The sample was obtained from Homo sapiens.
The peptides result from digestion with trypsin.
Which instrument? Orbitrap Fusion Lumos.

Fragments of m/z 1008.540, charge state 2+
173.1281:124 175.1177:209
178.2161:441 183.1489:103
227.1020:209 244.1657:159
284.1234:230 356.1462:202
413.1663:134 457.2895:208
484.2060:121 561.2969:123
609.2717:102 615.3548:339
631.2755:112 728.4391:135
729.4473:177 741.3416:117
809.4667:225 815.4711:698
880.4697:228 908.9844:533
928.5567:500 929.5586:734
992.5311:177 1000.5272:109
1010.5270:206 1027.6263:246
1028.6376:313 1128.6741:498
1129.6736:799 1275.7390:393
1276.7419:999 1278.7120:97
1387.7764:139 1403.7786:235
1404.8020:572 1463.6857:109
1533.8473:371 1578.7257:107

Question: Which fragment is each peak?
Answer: {"244.1657": "y(2) +PK", "457.2895": "y(4) +GR", "615.3548": "y(6) +SA", "728.4391": "y(7) +L", "815.4711": "y(8) +S", "928.5567": "y(9) +L", "1027.6263": "y(10) +V", "1128.6741": "y(11) +T", "1275.7390": "y(12) +F", "741.3416": "b(7)", "173.1281": "a(2)", "284.1234": "int. GPE", "356.1462": "int. PEE", "413.1663": "int. GPEE", "484.2060": "int. PEEQ", "631.2755": "int. PEEQF", "1028.6376": "y(10) 13C"}

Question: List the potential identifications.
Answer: SLGPEEQFTVLSLSAGRPK 99%

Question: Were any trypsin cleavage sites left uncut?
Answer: No, none.

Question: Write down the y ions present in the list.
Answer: y2, y4, y6, y7, y8, y9, y10, y11 and y12.